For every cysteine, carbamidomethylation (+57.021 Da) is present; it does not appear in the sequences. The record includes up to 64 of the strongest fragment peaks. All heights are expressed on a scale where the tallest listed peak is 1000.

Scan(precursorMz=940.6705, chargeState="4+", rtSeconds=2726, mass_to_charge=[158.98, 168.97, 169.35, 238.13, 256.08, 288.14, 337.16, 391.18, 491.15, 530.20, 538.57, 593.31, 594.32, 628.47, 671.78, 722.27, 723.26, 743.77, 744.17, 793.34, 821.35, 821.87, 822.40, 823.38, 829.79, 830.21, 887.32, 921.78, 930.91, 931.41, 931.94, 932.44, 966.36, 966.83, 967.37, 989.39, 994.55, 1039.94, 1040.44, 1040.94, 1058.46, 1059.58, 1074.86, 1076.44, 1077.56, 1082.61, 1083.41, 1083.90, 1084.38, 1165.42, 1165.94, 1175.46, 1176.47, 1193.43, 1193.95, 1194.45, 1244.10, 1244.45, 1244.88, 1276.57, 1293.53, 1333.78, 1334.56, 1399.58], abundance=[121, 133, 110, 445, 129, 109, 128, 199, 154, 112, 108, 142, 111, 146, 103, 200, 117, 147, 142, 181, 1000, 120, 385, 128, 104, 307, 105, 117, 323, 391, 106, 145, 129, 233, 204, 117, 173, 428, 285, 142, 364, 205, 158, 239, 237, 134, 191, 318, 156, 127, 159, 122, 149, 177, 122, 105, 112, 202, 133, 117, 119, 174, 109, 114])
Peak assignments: {"y4-H3PO4": 491.15, "b5": 593.31, "b6": 722.27, "b6 isotope": 723.26, "a7 or y13²⁺": 793.34, "b7": 821.35, "y17-H3PO4²⁺": 931.41, "y18-H3PO4²⁺": 966.36, "b9": 989.39, "y8-H3PO4": 994.55, "y19-H3PO4²⁺": 1039.94, "b10": 1076.44, "b11": 1175.46, "y23-H3PO4²⁺": 1244.10, "b12": 1276.57, "y23²⁺ or y24-H3PO4²⁺": 1293.53, "b13 or y24-H2O²⁺": 1333.78, "y12-H3PO4": 1399.58}
Matches:
  KYSDVEVPASVTGYSFASDGDSGTCSPLRHS[+79.9663]FQK, likely, 70%
  KYSDVEVPASVTGYSFASDGDSGTCS[+79.9663]PLRHSFQK, long shot, 15%
The peaks do not settle the modification site.
Species: Homo sapiens
Precursor neutral mass: 3758.653 Da

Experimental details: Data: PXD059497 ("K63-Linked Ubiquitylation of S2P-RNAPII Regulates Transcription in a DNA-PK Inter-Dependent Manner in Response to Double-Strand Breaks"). Sample organism: Homo sapiens. Experimental condition: strain: U2OS; material: cell lysate immunoprecipitate; treatment: untreated control; antibody: control IgG; extract: immunoprecipitation, on-bead digestion. enzyme=trypsin. Run on Orbitrap Fusion Lumos, fragmented with HCD. Expect fragment mass errors of up to 0.5 m/z.